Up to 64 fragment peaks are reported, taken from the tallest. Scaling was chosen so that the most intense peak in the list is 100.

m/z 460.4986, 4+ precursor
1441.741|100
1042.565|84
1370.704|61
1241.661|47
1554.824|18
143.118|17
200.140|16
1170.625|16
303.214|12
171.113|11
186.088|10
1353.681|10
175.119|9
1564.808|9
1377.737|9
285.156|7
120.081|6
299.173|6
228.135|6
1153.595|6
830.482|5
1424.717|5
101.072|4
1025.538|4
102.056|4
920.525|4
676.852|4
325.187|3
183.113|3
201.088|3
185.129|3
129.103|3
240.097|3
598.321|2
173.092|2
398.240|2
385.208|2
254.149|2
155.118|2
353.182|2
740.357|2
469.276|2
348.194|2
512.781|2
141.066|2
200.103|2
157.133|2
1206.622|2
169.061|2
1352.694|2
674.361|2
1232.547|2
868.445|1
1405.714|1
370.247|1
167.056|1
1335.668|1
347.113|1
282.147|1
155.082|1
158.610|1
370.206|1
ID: VANLAEAQPDREIEKR - 99%
Modified residues: none | Molecular formula: C77H131N25O27 | Calculated monoisotopic mass: 1837.9646 Da | Explained intensity: 88% | Bond coverage: 10 of 15 | Species: Escherichia coli | Neutral mass: 1837.965 Da
Peaks accounted for: y1+ = 175.119; y2+ = 303.214; y6+ = 830.482; y8+ = 1042.565; y8+++ = 348.194; y9+ = 1170.625; y10+ = 1241.661; y11+ = 1370.704; y12+ = 1441.741; y13+ = 1554.824; b2+ = 171.113; b3+ = 285.156; b4+ = 398.240; b5+ = 469.276; b6+ = 598.321; y8-NH3+ = 1025.538; y8-H2O++ = 512.781; y9-NH3+ = 1153.595; y11-H2O+ = 1352.694; y11-NH3+ = 1353.681; y11-H2O++ = 676.852; y12-NH3+ = 1424.717; a2+ = 143.118; a4+ = 370.247; int(LA-CO) = 157.133; int(AE-CO) = 173.092; int(LA) = 185.129; int(AN) = 186.088; int(AQ) = 200.103; int(NL-CO) = 200.140; int(AE) = 201.088; int(NL) = 228.135; int(ANL) = 299.173; int(ANLA) = 370.206; int(LAEA) = 385.208; int(PDREIE) = 740.357; imm Q = 101.072; imm E = 102.056

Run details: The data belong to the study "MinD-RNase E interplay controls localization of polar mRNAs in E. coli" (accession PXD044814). Taxon: Escherichia coli. Conditions of this sample: strain: chi1488 (minicell-producing); material: minicells (cell poles); extract: anti-GFP pull-down of MS2-GFP-bound RNA, on-bead tryptic digest. Proteins were digested with trypsin. Instrument | Q Exactive Plus. The peak lists were processed by MaxQuant, which moves fragments of known charge to their 1+ m/z.